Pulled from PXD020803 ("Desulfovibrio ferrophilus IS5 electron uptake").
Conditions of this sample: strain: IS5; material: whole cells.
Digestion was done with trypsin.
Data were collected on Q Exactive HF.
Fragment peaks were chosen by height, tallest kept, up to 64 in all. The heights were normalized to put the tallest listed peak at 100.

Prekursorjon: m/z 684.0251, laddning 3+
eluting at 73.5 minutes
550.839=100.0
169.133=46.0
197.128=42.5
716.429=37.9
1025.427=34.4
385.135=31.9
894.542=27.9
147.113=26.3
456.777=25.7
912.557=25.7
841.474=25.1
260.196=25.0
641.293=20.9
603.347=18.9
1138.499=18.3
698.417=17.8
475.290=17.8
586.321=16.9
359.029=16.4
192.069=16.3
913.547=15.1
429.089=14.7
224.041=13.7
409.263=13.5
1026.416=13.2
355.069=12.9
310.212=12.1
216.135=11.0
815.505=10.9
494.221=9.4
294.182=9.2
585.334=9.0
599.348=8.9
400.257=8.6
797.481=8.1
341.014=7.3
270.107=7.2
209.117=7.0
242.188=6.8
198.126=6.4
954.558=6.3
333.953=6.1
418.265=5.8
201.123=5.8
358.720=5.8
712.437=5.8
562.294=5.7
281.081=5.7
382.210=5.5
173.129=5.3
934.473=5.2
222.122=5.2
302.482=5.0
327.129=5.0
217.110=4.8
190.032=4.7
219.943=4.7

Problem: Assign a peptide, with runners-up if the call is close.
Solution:
1) SKYDFPGDDIPVIQGSALK (0.99)

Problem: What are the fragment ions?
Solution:
169.13,int. PV-CO
197.13,int. PV
716.43,y7
1025.43,b9
385.14,int. PGDD
894.54,y9-H2O
147.11,y1
456.78,y9++
912.56,y9
260.20,y2
641.29,b5
603.35,y6
1138.50,b10
698.42,y7-H2O
475.29,y5
586.32,y6-NH3
310.21,int. IPV
216.14,b2
815.51,y8
494.22,b4
585.33,y6-H2O
400.26,y4-H2O
797.48,y8-H2O
270.11,int. PGD
242.19,y2-H2O
198.13,b2-H2O
418.27,y4
201.12,y4-NH3++
358.72,y7++

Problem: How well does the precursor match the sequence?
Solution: Calculated m/z 684.0212 implies an error of +5.7 ppm.

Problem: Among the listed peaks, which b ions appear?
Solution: b2, b4, b5, b9 and b10.

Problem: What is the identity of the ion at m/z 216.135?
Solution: It is b2 at m/z 216.135: the first 2 residues (SK), charge 1+.